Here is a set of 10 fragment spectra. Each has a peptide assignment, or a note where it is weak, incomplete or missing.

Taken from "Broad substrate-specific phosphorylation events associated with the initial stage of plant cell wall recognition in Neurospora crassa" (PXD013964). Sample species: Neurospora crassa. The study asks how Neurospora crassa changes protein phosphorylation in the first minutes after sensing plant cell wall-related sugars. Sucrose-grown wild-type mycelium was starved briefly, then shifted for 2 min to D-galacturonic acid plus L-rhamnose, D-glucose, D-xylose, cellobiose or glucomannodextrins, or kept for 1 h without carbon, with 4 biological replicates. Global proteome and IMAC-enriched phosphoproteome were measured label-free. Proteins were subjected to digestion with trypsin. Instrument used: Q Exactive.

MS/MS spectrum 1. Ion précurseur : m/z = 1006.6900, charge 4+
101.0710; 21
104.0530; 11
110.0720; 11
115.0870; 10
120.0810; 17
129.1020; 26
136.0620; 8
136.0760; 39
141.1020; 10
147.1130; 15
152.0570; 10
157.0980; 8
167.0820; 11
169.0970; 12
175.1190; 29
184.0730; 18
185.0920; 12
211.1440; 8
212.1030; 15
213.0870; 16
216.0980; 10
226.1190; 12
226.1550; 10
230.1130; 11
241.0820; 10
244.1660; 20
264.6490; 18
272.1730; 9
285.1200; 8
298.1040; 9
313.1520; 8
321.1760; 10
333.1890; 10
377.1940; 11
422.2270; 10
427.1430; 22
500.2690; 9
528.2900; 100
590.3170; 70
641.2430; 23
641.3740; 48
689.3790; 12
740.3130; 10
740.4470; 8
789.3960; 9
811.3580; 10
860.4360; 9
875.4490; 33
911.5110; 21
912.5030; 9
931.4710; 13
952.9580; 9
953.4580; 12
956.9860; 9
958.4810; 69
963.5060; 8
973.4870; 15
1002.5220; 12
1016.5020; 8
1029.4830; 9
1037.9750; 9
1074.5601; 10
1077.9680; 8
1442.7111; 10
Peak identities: 101.0710 (a2+); 104.0530 (imm(M)); 110.0720 (imm(H)); 129.1020 (y1-H2O+); 147.1130 (y1+); 321.1760 (y3+); 422.2270 (y4+); 590.3170 (y6+); 689.3790 (y7+); 789.3960 (b8+); 860.4360 (b9+); 875.4490 (y9+); 931.4710 (b10+); 1002.5220 (b11+)
Call: AGQNPHLAAAAQLEEPLTEDDM(ox)GTQTET(ph)MGEVPATSSK as its M+2 isotope
Estimated probability: 0.25
Runners-up: AGQNPHLAAAAQLEEPLTEDDM(ox)GTQT(ph)ETMGEVPATSSK as its M+2 isotope - 0.15; AGQNPHLAAAAQLEEPLT(ph)EDDMGTQTETM(ox)GEVPATSSK as its M+2 isotope - 0.15; AGQNPHLAAAAQLEEPLT(ph)EDDM(ox)GTQ(deam)TETMGEVPATSSK as its M+1 isotope - 0.10; something else - 0.35

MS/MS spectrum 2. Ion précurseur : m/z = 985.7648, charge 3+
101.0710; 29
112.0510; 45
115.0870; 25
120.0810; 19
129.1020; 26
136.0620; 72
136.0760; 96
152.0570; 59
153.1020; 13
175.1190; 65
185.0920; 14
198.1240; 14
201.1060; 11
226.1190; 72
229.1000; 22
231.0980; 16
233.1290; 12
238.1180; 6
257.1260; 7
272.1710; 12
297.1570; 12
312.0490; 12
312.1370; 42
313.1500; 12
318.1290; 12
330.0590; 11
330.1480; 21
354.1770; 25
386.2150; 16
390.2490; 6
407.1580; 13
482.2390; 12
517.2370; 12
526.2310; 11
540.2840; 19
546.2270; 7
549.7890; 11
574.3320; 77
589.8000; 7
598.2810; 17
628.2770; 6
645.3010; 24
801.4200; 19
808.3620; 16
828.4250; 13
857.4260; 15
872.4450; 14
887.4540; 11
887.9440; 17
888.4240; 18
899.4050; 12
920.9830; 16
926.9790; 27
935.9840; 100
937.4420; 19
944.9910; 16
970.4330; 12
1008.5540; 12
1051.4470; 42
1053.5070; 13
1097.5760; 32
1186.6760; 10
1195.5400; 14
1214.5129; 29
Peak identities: 101.0710 (imm(Q)); 136.0760 (imm(Y)); 175.1190 (y1+); 233.1290 (a2+); 257.1260 (int. QAG); 297.1570 (int. PQA); 312.1370 (int. PMT-H2O); 313.1500 (int. SPQ); 318.1290 (int. TES); 330.1480 (int. PMT); 354.1770 (int. PQQ); 390.2490 (y3+); 407.1580 (int. YQD); 482.2390 (int. PQQQ); 517.2370 (b4+); 546.2270 (int. PMTES); 574.3320 (y5+); 598.2810 (y11++); 628.2770 (b5-NH3+); 645.3010 (b5+); 801.4200 (y8-H3PO4+); 808.3620 (b6+); 872.4450 (y9-H3PO4+); 899.4050 (y8+); 970.4330 (y9+); 1051.4470 (b8+); 1097.5760 (y11-H3PO4+); 1195.5400 (y11+); 1214.5129 (b9+)
Call: YPQQQYQDYPMTESPQAGTS(ph)PSSKR as its M+1 isotope
Estimated probability: 0.85
Runners-up: YPQQQYQDYPMTESPQAGT(ph)SPSSKR as its M+1 isotope - 0.05
The peaks do not settle the modification site.
Protein match: U4/U6 snRNA-associated-splicing factor PRP24 (NCU09048, Q7S1V1)
Species: Neurospora crassa
Stretches of unproven order: Y1-Q4, Q7-D8, P10-S14, P15-Q16, G18-S20, P21-S22, S23-K24

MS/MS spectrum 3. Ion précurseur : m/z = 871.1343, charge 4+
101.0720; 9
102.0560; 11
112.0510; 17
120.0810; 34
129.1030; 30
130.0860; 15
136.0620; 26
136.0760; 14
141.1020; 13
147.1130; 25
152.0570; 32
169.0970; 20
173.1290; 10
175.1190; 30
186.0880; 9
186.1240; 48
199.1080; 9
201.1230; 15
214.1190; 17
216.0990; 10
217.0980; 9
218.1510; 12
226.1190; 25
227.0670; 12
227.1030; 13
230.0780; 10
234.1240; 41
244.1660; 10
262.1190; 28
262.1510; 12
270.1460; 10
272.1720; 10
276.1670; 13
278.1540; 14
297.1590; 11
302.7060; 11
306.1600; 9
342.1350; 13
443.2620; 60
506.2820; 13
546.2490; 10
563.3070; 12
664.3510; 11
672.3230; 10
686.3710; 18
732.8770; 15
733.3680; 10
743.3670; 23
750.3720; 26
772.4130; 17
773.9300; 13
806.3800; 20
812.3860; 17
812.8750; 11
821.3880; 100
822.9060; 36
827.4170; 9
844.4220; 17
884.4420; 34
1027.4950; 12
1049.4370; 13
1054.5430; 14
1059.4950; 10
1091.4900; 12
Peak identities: 101.0720 (imm(Q)); 102.0560 (imm(E)); 120.0810 (imm(F)); 129.1030 (y1-H2O+); 130.0860 (y1-NH3+); 147.1130 (y1+); 201.1230 (y2-NH3+); 218.1510 (y2+); 234.1240 (a2+); 262.1190 (b2+); 443.2620 (y4+); 672.3230 (y6+); 743.3670 (y7+); 822.9060 (y16++); 844.4220 (y8+); 1059.4950 (y10+)
Call: NFDNGPS(ph)GSNEGHQNLSGQSISLSQTANDPQAK as its M+2 isotope
Estimated probability: 0.20
Runners-up: NFDNGPSGS(ph)NEGHQNLSGQSISLSQTANDPQAK as its M+2 isotope - 0.15; NFDNGPSGSNEGHQNLSGQSIS(ph)LSQTANDPQAK as its M+2 isotope - 0.15; NFDNGPSGSNEGHQNLSGQS(ph)ISLSQTANDPQAK as its M+2 isotope - 0.10; something else - 0.40
The peaks do not settle the modification site.

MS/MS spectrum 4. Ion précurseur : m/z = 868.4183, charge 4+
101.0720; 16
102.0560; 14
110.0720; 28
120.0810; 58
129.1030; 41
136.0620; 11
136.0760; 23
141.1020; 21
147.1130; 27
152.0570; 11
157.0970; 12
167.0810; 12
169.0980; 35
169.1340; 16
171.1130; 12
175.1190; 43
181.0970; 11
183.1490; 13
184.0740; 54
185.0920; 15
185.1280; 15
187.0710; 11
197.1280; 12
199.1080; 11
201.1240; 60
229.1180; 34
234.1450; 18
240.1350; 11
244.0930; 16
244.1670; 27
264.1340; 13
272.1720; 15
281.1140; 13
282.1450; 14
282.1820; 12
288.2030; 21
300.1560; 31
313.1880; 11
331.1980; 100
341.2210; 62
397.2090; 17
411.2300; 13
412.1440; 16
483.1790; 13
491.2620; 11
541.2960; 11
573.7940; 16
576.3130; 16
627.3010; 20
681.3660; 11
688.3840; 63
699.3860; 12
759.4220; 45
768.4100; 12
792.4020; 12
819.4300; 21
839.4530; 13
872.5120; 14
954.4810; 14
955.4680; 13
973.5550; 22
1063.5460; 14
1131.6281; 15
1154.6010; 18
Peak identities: 101.0720 (imm(Q)); 102.0560 (imm(E)); 120.0810 (imm(F)); 129.1030 (y1-H2O+); 147.1130 (y1+); 157.0970 (y3-H2O++); 201.1240 (a2+); 229.1180 (b2+); 234.1450 (y2+); 282.1820 (int. LPA); 300.1560 (int. AID); 313.1880 (y3-H2O+); 331.1980 (y3+); 397.2090 (b4+); 573.7940 (y11-H3PO4++); 627.3010 (int. PALETD); 1063.5460 (y10+)
Call: DLPALETDLGSGAIDSSALISPTT(ph)PFSQSSVPSK as its M+2 isotope
Estimated probability: 0.30
Runners-up: DLPALET(ph)DLGSGAIDSSALISPTTPFSQSSVPSK as its M+2 isotope - 0.10; DLPALETDLGSGAIDSSALIS(ph)PTTPFSQSSVPSK as its M+2 isotope - 0.05; something else - 0.55
The peaks do not settle the modification site.

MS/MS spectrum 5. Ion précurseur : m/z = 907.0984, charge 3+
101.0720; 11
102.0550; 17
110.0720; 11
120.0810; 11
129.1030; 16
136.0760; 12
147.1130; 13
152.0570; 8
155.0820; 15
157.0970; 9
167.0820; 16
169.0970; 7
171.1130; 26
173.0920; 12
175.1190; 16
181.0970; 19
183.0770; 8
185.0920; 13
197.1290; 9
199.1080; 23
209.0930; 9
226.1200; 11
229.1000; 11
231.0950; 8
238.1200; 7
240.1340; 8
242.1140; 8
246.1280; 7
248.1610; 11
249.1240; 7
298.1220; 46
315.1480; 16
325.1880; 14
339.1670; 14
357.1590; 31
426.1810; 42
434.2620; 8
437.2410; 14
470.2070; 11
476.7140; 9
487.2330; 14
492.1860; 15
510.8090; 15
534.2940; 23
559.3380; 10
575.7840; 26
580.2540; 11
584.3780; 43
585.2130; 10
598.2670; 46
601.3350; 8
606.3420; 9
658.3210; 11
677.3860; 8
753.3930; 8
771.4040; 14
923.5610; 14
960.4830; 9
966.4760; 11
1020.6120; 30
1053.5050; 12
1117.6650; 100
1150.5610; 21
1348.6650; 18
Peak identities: 102.0550 (imm(E)); 120.0810 (imm(F)); 129.1030 (y1-H2O+); 147.1130 (y1+); 248.1610 (y2+); 249.1240 (b2+); 434.2620 (y4+); 575.7840 (y12++); 606.3420 (y6+); 658.3210 (b7-H3PO4+); 677.3860 (y7+); 771.4040 (b8-H3PO4+); 966.4760 (y10+); 1053.5050 (y11+); 1150.5610 (y12+); 1348.6650 (y14+)
Call: FTAS(ph)PTALTEASLPTPSSSDATASVTK as its M+1 isotope
Estimated probability: 0.75
Runners-up: FTASPT(ph)ALTEASLPTPSSSDATASVTK as its M+1 isotope - 0.05; something else - 0.20
The peaks do not settle the modification site.
Protein match: Zinc finger PHD-type domain-containing protein (NCU06233, Q7SBS3)
Species: Neurospora crassa

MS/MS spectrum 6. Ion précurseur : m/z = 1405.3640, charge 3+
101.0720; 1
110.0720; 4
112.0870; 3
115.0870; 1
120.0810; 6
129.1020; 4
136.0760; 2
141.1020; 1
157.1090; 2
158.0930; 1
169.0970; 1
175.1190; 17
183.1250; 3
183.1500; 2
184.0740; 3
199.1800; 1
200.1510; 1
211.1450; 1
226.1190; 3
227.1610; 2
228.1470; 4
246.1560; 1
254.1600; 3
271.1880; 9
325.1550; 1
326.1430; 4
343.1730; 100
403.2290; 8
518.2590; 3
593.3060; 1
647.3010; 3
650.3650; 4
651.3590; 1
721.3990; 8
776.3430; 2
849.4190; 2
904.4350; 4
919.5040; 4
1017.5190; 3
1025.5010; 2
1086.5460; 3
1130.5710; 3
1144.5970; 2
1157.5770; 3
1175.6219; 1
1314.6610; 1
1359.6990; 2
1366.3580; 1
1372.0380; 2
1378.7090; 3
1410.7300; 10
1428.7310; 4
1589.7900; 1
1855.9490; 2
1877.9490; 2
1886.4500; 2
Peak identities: 101.0720 (imm(Q)); 110.0720 (imm(H)); 112.0870 (imm(R-NH3)); 141.1020 (int. AP-CO); 157.1090 (y1-H2O+); 158.0930 (y1-NH3+); 169.0970 (int. AP); 175.1190 (y1+); 183.1500 (int. PI-CO); 200.1510 (a2+); 211.1450 (int. PI); 226.1190 (int. PQ); 228.1470 (b2+); 326.1430 (b3-NH3+); 343.1730 (b3+); 403.2290 (y3+); 518.2590 (y4+); 593.3060 (int. PISSHA); 647.3010 (y5+); 650.3650 (b6+); 721.3990 (b7+); 776.3430 (y6+); 904.4350 (y7+); 919.5040 (b9+); 1017.5190 (y8+); 1086.5460 (y9-H3PO4+); 1144.5970 (b11+); 1157.5770 (y10-H3PO4+); 1359.6990 (b13+); 1372.0380 (precursor-H3PO4+++); 1410.7300 (y13-H3PO4+); 1428.7310 (y27-H3PO4++); 1589.7900 (b31-NH3++); 1855.9490 (b18+); 1877.9490 (y35-H2O++); 1886.4500 (y36-H3PO4++)
Call: RADPPIAPTPQNTPLNTAPISSHAQQPGVAS(ph)IKEEDLDR as its M+2 isotope
Estimated probability: 0.85
Runners-up: RADPPIAPTPQNTPLNTAPISS(ph)HAQQPGVASIKEEDLDR as its M+2 isotope - 0.05; RADPPIAPTPQNTPLNTAPIS(ph)SHAQQPGVASIKEEDLDR as its M+2 isotope - 0.05
The peaks do not settle the modification site.
Protein match: Nucleosome assembly protein (naf-1, F5HGC3)
Species: Neurospora crassa
Stretches of unproven order: R1-A2, P4-I6, P8-T9, P10-Q11, N12-T13, P14-A18, P19-S31, L37-D38

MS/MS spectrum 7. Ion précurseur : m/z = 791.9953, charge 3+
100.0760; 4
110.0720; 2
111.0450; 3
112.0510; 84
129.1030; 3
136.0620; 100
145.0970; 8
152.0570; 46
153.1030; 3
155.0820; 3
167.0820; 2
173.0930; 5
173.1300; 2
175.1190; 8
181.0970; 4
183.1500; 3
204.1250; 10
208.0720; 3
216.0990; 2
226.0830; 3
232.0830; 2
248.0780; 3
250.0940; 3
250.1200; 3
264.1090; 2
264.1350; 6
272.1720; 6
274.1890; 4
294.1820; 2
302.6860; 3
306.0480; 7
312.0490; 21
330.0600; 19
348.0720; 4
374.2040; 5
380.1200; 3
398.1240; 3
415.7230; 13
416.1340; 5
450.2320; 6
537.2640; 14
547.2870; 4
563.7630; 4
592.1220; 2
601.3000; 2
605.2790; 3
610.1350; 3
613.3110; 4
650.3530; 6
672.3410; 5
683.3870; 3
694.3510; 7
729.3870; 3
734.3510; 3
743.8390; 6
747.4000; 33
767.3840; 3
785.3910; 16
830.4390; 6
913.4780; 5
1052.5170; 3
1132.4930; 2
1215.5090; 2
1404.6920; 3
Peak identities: 145.0970 (a2+); 155.0820 (b2-H2O+); 173.0930 (b2+); 175.1190 (y1+); 374.2040 (y7++); 380.1200 (int. TT(ph)P); 415.7230 (y8-H3PO4++); 450.2320 (y4+); 537.2640 (y5+); 563.7630 (y10++); 601.3000 (b6+); 605.2790 (y11-H2O++); 650.3530 (y6+); 729.3870 (y7-H2O+); 747.4000 (y7+); 785.3910 (b8-H3PO4+); 830.4390 (y8-H3PO4+)
Call: ATNTGRTT(ph)PS(ph)TPTT(ph)PLSSTSR
Estimated probability: 0.75
Runners-up: ATNTGRTT(ph)PSTPT(ph)T(ph)PLSSTSR - 0.10; ATNTGRTT(ph)PST(ph)PT(ph)TPLSSTSR - 0.10
The peaks do not settle the modification site.
Protein match: DH domain-containing protein (NCU10282, A7UW66)
Species: Neurospora crassa

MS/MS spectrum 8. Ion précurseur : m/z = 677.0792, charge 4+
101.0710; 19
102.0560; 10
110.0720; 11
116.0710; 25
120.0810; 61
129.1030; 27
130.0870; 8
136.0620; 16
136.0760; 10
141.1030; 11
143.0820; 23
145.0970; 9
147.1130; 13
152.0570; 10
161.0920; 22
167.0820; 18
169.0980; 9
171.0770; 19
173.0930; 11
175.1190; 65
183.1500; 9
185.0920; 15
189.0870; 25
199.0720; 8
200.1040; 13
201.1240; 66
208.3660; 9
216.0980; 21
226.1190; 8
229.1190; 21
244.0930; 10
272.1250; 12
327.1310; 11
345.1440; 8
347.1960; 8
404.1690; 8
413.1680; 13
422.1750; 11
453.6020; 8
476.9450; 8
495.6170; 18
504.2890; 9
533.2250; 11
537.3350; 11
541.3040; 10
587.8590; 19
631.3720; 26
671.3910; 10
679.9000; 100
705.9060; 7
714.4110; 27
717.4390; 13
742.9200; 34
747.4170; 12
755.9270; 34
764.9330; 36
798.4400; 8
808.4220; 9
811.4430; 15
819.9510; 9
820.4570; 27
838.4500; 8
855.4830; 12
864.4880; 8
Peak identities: 101.0710 (imm(Q)); 102.0560 (imm(E)); 120.0810 (imm(F)); 145.0970 (int. TA-CO); 161.0920 (a2+); 167.0820 (int. PS-H2O); 171.0770 (b2-H2O+); 173.0930 (int. TA); 175.1190 (y1+); 185.0920 (int. PS); 189.0870 (b2+); 200.1040 (int. AQ); 201.1240 (int. SL); 216.0980 (int. TN); 244.0930 (int. NE); 272.1250 (b3-H2O+); 453.6020 (y12+++); 533.2250 (b5+); 537.3350 (y9++); 587.8590 (y10++); 631.3720 (y11++); 671.3910 (y12-NH3++); 679.9000 (y12++); 714.4110 (y13-H3PO4++); 717.4390 (y6+); 764.9330 (y14-H3PO4++); 864.4880 (y16-H3PO4++)
Call: STTNESGTTAQTS(ph)PSTSLRPGFLKR as its M+1 isotope
Estimated probability: 0.90
Runners-up: none in contention
Protein match: non-specific serine/threonine protein kinase (stk-40, Q7SBQ8)
Species: Neurospora crassa
Stretches of unproven order: S1-T2, T3-E5, S6-S13, S17-R19, P20-K24

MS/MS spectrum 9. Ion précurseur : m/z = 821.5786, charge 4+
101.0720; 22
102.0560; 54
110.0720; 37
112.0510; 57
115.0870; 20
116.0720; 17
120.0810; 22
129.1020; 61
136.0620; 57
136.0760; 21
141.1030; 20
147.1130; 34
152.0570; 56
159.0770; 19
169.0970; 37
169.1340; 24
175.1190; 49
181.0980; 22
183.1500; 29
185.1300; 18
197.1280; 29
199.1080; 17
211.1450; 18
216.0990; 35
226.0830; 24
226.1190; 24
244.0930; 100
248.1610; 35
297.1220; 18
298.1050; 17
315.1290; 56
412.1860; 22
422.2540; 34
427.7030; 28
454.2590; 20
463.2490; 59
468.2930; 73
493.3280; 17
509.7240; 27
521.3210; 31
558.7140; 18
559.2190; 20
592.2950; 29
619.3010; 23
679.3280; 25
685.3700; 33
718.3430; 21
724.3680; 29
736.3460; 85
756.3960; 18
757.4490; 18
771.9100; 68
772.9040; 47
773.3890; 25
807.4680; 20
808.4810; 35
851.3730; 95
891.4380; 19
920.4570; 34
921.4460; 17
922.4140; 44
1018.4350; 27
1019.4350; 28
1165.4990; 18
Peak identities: 101.0720 (imm(Q)); 102.0560 (imm(E)); 110.0720 (imm(H)); 116.0720 (y2-NH3++); 129.1020 (y1-H2O+); 147.1130 (y1+); 169.1340 (a2+); 197.1280 (b2+); 244.0930 (int. ADG); 248.1610 (y2+); 297.1220 (int. NEA-H2O); 315.1290 (int. NEA); 422.2540 (b4-H3PO4+); 463.2490 (y4+); 521.3210 (b5-H3PO4+); 592.2950 (y5+); 619.3010 (b5+); 679.3280 (y6+); 718.3430 (y7-H2O+); 736.3460 (y7+); 851.3730 (y8+); 922.4140 (y9+); 1165.4990 (y11+)
Call: VPS(ph)RVPS(ph)S(ph)VGEEGDHTMINEADGSESQTK
Estimated probability: 0.45
Runners-up: VPS(ph)RVPSS(ph)VGEEGDHT(ph)MINEADGSESQTK - 0.20; VPS(ph)RVPS(ph)SVGEEGDHT(ph)MINEADGSESQTK - 0.20; something else - 0.15
The peaks do not settle the modification site.
Protein match: ATP-dependent bile acid permease (NCU03591, Q7S770)
Species: Neurospora crassa

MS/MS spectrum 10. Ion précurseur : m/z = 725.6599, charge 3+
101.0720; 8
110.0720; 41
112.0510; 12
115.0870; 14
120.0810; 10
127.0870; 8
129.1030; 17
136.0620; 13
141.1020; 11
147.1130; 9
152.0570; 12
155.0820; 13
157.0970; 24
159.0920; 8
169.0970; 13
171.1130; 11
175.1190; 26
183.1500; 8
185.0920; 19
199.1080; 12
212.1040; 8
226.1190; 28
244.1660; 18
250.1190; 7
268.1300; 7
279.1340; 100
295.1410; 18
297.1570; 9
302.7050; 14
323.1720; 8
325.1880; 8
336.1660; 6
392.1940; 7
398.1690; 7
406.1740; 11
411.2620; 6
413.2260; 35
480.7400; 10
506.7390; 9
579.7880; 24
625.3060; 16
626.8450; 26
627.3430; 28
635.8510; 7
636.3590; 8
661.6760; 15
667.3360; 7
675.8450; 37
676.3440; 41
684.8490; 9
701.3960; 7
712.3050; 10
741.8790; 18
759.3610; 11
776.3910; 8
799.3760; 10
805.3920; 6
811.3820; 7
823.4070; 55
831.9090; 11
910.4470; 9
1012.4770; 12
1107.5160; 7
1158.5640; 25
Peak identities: 129.1030 (y1-H2O+); 147.1130 (y1+); 171.1130 (y3++); 244.1660 (y2+); 398.1690 (b3+); 625.3060 (b6+); 805.3920 (b8-H2O+); 823.4070 (b8+); 910.4470 (b9+)
Call: AYYGLGPTSTSEAAS(ph)APEPPK as its M+1 isotope
Estimated probability: 0.25
Runners-up: something else - 0.75